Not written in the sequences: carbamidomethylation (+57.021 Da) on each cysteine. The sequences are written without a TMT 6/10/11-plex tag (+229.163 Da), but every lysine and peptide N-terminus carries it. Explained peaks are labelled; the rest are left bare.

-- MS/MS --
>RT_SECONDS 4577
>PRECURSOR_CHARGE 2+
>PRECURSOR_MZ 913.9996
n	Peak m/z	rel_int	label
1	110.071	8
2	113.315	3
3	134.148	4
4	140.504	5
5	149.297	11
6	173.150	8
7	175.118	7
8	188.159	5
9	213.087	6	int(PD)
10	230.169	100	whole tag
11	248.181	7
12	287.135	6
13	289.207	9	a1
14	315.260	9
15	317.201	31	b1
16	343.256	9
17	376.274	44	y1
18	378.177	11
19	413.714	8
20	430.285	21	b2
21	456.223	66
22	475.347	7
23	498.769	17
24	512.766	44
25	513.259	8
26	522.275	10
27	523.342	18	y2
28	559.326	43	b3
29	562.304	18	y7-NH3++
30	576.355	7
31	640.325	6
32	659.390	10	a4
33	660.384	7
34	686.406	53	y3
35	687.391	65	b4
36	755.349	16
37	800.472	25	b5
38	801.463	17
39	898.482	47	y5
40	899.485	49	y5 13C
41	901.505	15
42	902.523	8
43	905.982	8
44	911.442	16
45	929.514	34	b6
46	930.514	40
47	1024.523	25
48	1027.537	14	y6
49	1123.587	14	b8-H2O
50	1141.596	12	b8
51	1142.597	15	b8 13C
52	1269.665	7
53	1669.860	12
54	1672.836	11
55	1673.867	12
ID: SLEQLEPDYFK (99%)
Calculated mass: 1825.9868 Da
Matched intensity: 58%
Bonds covered: 9 of 10
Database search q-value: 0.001
Neutral mass: 1825.985 Da
Termini: one end was not made by the enzyme

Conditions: The study covers Homo sapiens and Mus musculus. Experimental condition: method: TMT isobaric labelling, high pH reversed-phase fractionation, nanoLC-MS/MS DDA; fraction: fraction 11. The protease used was trypsin. The fragmentation method was HCD.